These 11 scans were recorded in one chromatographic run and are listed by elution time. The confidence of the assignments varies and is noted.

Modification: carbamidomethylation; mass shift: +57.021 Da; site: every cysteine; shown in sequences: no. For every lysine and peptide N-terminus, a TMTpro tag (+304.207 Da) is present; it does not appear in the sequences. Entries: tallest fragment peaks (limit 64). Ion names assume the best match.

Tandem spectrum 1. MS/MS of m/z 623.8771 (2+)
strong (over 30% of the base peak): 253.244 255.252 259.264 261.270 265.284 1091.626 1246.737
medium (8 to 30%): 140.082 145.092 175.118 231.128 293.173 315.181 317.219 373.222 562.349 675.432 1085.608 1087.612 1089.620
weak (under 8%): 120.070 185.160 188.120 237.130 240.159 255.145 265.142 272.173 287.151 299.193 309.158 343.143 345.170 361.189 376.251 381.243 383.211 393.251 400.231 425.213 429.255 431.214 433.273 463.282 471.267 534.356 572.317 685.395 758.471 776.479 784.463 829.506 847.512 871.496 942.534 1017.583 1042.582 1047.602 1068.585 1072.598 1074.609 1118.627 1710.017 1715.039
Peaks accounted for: y1 +R 175.12; y2 +P 272.17; y3 +Q 400.23; y4 +A 471.27; y5 +T 572.32; y6 +L 685.40; y7 +V 784.46; y8 +S 871.50; b1 +A 376.25; b2 +S 463.28; b3 +V 562.35; b4 +L 675.43; b5 +T 776.48; b6 +A 847.51; y2-NH3 255.15; b5-H2O 758.47; b6-H2O 829.51; a3 534.36; precursor 1246.74
Likeliest peptide: ASVLTAQPR
ID confidence: 90%

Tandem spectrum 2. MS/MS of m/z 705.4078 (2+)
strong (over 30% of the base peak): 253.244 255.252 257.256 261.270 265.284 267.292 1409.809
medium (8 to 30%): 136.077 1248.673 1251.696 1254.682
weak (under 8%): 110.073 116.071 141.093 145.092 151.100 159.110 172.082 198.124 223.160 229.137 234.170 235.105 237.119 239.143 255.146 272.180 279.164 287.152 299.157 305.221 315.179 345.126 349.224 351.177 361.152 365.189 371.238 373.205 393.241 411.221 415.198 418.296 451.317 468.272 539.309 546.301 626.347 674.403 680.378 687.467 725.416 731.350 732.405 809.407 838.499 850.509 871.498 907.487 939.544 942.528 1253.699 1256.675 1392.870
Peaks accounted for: y8 871.50; y9 +A 942.53; b1 +Y 468.27; b2 +A 539.31; b3 +S 626.35; b4 +V 725.42; b5 +L 838.50; b6 +T 939.54; y2-NH3 255.15; precursor 1409.81; imm(Y) 136.08
Likeliest peptide: YASVLTAQPR
ID confidence: 70%

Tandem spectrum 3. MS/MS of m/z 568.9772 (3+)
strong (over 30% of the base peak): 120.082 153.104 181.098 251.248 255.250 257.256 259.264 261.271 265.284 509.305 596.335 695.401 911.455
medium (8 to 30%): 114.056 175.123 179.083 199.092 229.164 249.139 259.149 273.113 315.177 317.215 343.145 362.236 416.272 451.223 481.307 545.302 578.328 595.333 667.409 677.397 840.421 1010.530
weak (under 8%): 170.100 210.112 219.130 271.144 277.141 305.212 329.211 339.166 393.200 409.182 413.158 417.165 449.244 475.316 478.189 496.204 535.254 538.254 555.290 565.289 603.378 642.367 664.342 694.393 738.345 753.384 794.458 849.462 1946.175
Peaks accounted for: y4 545.30; y5 +P 642.37; y7 +DT[Dehydrated] 840.42; y8 +A 911.46; y9 +V 1010.53; b1 +G 362.24; b2 +F 509.31; b3 +S 596.34; b4 +V 695.40; b5 +V 794.46; b3-H2O 578.33; b4-H2O 677.40; a2 481.31; a4 667.41; imm(F) 120.08; cleaved tag 305.21
Likeliest peptide: GFSVVADT[Dehydrated]PELQR
ID confidence: 60%
Alternative assignments: GFSVVAD[Dehydrated]TPELQR (30%)

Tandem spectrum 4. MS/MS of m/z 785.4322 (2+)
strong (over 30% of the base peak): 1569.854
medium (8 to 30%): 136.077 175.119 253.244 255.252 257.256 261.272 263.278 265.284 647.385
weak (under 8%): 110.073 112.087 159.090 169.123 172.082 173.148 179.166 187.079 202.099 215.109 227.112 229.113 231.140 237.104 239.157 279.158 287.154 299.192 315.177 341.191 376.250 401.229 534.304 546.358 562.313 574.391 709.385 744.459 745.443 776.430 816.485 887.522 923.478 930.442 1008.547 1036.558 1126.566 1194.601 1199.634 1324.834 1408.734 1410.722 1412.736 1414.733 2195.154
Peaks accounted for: y1 +R 175.12; y4 +YVP 534.30; y5 +L 647.39; y8 +FVD 1008.55; y10 +GE 1194.60; b1 +A 376.25; b3 +GE 562.31; b4 +F 709.39; b6 +VD 923.48; b7 +L 1036.56; b8 +Y 1199.63; precursor-H2O++ 776.43; precursor 1569.85; imm(R-NH3) 112.09; imm(Y) 136.08
Likeliest peptide: AGEFVDLYVPR
ID confidence: 90%

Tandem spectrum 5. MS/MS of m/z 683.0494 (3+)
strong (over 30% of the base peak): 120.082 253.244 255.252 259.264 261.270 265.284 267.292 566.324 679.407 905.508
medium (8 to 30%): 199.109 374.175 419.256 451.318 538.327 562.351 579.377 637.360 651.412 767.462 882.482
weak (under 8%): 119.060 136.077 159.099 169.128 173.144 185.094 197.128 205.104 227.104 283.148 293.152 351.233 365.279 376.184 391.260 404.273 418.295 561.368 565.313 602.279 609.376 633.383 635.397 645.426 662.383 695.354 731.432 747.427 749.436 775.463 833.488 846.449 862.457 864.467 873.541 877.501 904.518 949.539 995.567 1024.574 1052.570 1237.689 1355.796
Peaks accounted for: y1 +K 451.32; y2 +Q 579.38; y4 +ST 767.46; y5 +D 882.48; y6 +L 995.57; b1 +N 419.26; b2 +F 566.32; b3 +L 679.41; b5 +PE 905.51; b6 +F 1052.57; y2-H2O 561.37; y2-NH3 562.35; y5-H2O 864.47; b3-NH3 662.38; a1 391.26; a2 538.33; a3 651.41; a6 1024.57; FLD internal 376.18; PEFLD internal 602.28; imm(F) 120.08
Likeliest peptide: NFLPEFLDSTQK
ID confidence: 99%

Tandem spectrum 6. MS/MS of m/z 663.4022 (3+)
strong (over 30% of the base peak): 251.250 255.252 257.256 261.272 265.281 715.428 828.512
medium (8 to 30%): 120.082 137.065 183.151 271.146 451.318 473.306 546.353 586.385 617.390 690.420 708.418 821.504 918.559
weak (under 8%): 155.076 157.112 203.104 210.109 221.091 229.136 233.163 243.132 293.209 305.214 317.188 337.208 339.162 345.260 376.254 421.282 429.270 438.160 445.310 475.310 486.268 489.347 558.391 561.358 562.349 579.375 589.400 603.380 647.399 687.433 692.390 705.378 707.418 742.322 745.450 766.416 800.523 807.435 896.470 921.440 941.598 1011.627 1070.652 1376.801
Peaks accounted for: y1 +K 451.32; y2 +Q 579.38; y3 +E 708.42; y4 +I 821.50; y5 +P 918.56; b2 +PA 473.31; b3 +L 586.39; b4 +E 715.43; b5 +L 828.51; b6 +L 941.60; b7 +E 1070.65; y2-NH3 562.35; a2 445.31; a3 558.39; a4 687.43; a5 800.52; cleaved tag 305.21
Likeliest peptide: PALELLEPIEQK
ID confidence: 99%

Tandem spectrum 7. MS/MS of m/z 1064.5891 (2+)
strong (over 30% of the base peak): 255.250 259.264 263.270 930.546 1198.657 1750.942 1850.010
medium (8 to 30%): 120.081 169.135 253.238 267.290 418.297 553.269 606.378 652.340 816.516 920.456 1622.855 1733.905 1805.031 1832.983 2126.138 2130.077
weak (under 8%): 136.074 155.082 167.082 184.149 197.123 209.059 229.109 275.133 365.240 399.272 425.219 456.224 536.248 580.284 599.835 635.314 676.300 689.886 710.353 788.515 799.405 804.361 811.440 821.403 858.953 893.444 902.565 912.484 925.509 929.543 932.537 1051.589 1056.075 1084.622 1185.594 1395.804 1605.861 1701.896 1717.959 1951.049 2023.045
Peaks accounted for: b1 +I 418.30; b3 +ST 606.38; b5 +PL 816.52; b6 +N 930.55; b8 +PG 1084.62; b9 +N 1198.66; b13 1622.86; b14 +Q 1750.94; b15 +V 1850.01; b13-NH3 1605.86; b14-NH3 1733.91; b15-NH3 1832.98; a5 788.52; a6 902.57; precursor-NH3++ 1056.08; PG internal 155.08; PVNNQ internal 553.27; PVNNQV internal 652.34; imm(F) 120.08
Likeliest peptide: ISTPLNPGNPVNNQVFI
ID confidence: 99%

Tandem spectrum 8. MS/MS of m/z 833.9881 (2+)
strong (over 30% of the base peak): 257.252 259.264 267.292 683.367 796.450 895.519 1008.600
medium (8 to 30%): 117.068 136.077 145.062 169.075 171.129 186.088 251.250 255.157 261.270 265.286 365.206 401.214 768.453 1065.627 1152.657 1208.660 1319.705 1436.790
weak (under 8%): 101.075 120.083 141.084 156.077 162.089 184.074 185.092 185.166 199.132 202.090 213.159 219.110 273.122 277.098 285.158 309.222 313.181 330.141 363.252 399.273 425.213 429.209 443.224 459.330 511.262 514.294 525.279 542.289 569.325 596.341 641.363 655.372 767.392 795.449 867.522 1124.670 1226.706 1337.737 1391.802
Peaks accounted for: b2 +TY 569.33; b3 +N 683.37; b4 +I 796.45; b5 +V 895.52; b6 +L 1008.60; b7 +G 1065.63; b8 +S 1152.66; b10 +GQ 1337.74; y2-H2O 213.16; y7-H2O 641.36; a3 655.37; a4 768.45; a5 867.52; GS internal 145.06; GQ internal 186.09; GSGQ internal 330.14; imm(Y) 136.08
Likeliest peptide: TYNIVLGSGQVVL
ID confidence: 99%

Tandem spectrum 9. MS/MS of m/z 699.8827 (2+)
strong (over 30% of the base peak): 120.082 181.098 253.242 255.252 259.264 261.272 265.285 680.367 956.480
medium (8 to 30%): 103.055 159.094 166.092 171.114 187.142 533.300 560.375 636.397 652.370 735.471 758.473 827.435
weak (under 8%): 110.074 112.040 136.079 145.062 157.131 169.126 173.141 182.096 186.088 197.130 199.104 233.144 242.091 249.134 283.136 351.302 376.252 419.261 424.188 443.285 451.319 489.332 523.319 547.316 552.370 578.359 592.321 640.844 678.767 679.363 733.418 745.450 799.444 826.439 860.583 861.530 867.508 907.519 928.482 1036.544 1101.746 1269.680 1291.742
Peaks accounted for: y4 443.29; b2 +GG 419.26; b3 +N 533.30; b4 +F 680.37; b5 +F 827.44; b6 +E 956.48; a4 652.37; a5 799.44; a6 928.48; FFE internal 424.19; imm(F) 120.08
Likeliest peptide: GGNFFEPTLL
ID confidence: 95%

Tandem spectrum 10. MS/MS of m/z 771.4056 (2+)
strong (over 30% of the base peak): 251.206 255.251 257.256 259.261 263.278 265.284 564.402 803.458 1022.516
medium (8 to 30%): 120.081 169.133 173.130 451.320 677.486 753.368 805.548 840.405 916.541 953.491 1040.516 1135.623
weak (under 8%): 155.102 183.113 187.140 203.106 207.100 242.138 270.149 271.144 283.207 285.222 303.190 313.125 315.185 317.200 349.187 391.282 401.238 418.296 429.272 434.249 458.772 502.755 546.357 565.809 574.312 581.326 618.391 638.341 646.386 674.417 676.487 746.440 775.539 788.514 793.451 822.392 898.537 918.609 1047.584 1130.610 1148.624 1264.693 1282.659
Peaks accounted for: b1 +L 418.30; b2 +Q 546.36; b3 +Q 674.42; b4 +E 803.46; b5 +L 916.54; b6 +M 1047.58; b7 +T 1148.62; b5-H2O 898.54; b7-H2O 1130.61
Likeliest peptide: LQQELMTLMM
ID confidence: 75%

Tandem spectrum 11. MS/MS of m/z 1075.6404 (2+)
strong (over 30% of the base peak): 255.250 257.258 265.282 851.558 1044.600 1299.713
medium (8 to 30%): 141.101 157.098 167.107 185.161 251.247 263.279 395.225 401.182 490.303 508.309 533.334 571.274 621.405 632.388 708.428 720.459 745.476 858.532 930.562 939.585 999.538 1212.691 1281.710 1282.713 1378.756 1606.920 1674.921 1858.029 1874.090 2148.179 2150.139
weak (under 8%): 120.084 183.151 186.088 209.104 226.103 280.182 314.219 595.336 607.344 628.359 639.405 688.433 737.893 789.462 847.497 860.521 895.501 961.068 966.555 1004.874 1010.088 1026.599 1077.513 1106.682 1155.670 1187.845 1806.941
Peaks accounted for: y8 851.56; y11 +PAS 1106.68; b2 +DI 533.33; b3 +V 632.39; b4 +I 745.48; b6 +NA 930.56; b7 +N 1044.60; b9 +PA 1212.69; b10 +S 1299.71; b13 +PPI 1606.92; b7-H2O 1026.60; b10-H2O 1281.71; b10-NH3 1282.71; b11-H2O 1378.76; PPISL internal 508.31
Likeliest peptide: DIVINANPASPPISLLVL
ID confidence: 90%

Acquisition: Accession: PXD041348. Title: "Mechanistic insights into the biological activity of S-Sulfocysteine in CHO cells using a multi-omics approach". Material from Cricetulus griseus was analysed. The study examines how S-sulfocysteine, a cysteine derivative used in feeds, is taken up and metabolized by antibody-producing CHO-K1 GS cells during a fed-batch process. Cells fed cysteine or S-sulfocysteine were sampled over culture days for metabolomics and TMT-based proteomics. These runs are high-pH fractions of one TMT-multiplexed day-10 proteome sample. Enzyme: trypsin. Acquisition was done on timsTOF Pro.